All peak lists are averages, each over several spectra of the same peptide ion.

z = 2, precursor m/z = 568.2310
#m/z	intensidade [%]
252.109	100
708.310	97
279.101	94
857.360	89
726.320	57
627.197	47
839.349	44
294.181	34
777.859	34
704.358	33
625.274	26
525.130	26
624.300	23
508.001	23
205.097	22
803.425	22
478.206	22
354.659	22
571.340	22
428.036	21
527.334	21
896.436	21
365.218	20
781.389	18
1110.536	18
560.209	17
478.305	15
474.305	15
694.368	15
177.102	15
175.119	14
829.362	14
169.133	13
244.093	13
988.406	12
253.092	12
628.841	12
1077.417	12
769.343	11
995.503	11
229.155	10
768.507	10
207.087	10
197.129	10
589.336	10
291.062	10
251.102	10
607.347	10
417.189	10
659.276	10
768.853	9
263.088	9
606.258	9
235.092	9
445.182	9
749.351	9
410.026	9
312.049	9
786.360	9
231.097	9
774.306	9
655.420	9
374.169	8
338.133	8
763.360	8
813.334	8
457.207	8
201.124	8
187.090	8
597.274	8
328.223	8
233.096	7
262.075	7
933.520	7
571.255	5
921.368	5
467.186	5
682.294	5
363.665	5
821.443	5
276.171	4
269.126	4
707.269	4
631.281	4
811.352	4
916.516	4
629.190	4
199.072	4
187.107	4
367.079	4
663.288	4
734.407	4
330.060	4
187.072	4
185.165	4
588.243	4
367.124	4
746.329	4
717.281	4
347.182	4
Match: HNPEFTMME, 99%
Modifications: none
Formula: C48H70N12O16S2
Calculated monoisotopic mass: 1134.4474 Da
Bond coverage: 6 of 8
Stretches of unproven order: H1-N2, P3-E4
Fragment annotation: b2 at 252.109; y2 at 279.101; b6-H2O(2+) at 354.659; b6(2+) at 363.665; int PEF at 374.169; b4 at 478.206; a5 at 597.274; int PEFTM at 606.258; b5 at 625.274; b6-H2O at 708.310; b6 at 726.320; a7 at 829.362; b7-H2O at 839.349; b7 at 857.360; b8 at 988.406

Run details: The material is from Escherichia coli. Ions fragmented via HCD.